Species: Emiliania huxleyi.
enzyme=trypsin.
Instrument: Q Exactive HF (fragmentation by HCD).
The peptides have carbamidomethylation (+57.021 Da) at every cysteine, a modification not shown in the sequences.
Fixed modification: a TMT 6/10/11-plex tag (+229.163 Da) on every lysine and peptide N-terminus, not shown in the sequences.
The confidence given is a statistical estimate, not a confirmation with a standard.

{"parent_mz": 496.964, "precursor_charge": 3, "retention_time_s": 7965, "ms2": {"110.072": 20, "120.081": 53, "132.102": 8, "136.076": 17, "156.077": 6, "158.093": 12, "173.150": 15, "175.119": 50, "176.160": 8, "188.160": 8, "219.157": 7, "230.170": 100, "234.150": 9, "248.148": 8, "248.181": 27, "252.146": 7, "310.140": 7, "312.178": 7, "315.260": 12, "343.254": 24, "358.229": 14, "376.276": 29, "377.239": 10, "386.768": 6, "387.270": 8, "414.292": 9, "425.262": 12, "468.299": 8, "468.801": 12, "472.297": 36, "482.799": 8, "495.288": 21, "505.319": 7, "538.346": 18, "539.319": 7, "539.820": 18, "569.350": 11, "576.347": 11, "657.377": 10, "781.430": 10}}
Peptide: IEPPDAVLLHR
Certainty: 99%
PTMs: only the fixed ones
Formula: C65[13C]4H114N17[15N]O18
Theoretical neutral mass: 1487.8663 Da
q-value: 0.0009
Peak labels: 230.17 -> intact tag; 175.12 -> y1; 472.30 -> b2; 343.25 -> b1; 110.07 -> H immonium; 538.35 -> y4; 158.09 -> y1-NH3; 425.26 -> y3; 315.26 -> a1; 569.35 -> b3; 781.43 -> b5; 310.14 -> int. PPD; 312.18 -> y2